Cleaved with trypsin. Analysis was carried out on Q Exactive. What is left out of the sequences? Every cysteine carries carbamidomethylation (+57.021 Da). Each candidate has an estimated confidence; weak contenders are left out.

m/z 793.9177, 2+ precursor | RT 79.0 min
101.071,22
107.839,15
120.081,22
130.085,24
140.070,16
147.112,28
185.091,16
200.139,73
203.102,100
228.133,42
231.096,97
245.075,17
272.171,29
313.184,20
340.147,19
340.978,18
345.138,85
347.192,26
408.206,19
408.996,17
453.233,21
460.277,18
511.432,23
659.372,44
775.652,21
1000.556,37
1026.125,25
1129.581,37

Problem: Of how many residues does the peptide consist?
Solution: Peptide length = 14 residues.

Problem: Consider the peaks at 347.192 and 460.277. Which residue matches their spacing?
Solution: The observed gap, 113.085, agrees with the residue mass of leucine or isoleucine (L/I), 113.084.

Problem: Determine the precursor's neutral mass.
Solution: 1585.821 Da [(m/z − 1.00728) × 2].

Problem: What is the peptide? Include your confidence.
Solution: TENIEDLLAQIAEK
Est. probability: 0.99

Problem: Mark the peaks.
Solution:
m/z 101.071: imm Q
m/z 130.085: y1-NH3+
m/z 147.112: y1+
m/z 200.139: internal NI-CO
m/z 203.102: a2+
m/z 228.133: internal NI
m/z 231.096: b2+
m/z 245.075: internal ED
m/z 313.184: internal LAQ
m/z 345.138: b3+
m/z 347.192: y3+
m/z 460.277: y4+
m/z 659.372: y6+
m/z 1000.556: y9+

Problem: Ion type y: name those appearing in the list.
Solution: y1, y3, y4, y6 and y9.

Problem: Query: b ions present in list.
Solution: b2 and b3.

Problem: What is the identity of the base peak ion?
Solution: Peak m/z 203.102 -> a2+: the first 2 residues (TE), charge 1+, minus CO.